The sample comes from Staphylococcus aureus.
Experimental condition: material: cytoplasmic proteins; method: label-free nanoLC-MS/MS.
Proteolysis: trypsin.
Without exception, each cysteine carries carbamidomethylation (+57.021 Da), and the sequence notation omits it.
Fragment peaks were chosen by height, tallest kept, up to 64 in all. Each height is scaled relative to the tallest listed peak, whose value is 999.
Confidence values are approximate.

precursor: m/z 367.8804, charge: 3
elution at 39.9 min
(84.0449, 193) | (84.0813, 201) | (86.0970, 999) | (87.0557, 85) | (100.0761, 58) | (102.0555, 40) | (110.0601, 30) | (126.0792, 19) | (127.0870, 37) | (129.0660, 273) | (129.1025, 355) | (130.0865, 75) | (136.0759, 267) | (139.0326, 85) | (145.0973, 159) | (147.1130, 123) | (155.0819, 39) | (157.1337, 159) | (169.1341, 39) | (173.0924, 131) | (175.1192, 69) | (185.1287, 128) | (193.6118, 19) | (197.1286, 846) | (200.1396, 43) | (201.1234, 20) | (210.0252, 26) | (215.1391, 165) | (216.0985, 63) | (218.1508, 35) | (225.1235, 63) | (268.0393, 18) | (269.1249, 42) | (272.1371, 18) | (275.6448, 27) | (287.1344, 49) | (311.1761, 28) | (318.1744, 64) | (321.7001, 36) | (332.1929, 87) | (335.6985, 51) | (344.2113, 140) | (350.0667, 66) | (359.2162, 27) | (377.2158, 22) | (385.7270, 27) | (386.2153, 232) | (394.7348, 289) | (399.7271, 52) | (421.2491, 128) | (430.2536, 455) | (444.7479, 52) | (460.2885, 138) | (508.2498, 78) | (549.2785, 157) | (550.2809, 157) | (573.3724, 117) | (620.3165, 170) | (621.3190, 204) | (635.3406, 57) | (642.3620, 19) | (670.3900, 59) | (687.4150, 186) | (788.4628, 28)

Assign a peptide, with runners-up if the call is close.
EIATNIKNAK
ID confidence: 0.99

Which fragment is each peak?
86.0970: imm. L/I
430.2536: y_8^2
129.1025: y_1-18
394.7348: y_7^2
84.0813: imm. K-17
84.0449: imm. E-18
687.4150: y_6
215.1391: a_2
145.0973: int. AT-28
157.1337: int. IA-28
344.2113: y_6^2
460.2885: y_4
173.0924: int. AT
421.2491: y_8-18^2
185.1287: int. IA
147.1130: y_1
573.3724: y_5
332.1929: y_3
87.0557: imm. N
130.0865: y_1-17
216.0985: int. TN
225.1235: b_2-18
670.3900: y_6-17
335.6985: y_6-17^2
287.1344: int. ATN
200.1396: y_2-18
269.1249: int. ATN-18
102.0555: a_1
155.0819: int. AT-18
218.1508: y_2
788.4628: y_7
385.7270: b_7^2
201.1234: y_2-17